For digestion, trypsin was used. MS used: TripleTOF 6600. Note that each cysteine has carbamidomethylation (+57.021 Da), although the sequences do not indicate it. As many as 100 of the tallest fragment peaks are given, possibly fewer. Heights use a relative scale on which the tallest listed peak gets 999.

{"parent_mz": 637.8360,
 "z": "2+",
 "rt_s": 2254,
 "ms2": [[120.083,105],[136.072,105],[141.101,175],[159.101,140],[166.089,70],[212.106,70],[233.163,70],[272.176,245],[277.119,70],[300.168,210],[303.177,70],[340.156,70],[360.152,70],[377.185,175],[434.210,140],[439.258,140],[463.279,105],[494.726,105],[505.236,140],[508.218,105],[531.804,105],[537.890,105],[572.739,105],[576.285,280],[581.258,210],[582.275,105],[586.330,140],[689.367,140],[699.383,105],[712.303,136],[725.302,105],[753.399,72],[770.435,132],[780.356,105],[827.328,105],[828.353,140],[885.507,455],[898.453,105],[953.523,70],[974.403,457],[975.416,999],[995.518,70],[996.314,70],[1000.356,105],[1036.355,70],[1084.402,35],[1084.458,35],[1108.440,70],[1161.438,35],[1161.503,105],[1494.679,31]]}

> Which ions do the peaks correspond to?
120.083 F immonium, 166.089 y_1, 360.152 y_3-17, 377.185 y_3, 434.210 y_4, 505.236 y_5, 576.285 y_6, 689.367 y_7, 699.383 b_6, 770.435 b_7

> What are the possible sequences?
LTEEILAAGPNF - 99%

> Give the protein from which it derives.
phosphoenolpyruvate carboxykinase (ATP) (CEY00_Acc23864, A0A2R6Q0R1), residues 661 to 672; the same sequence is also encoded elsewhere (other genes: 1).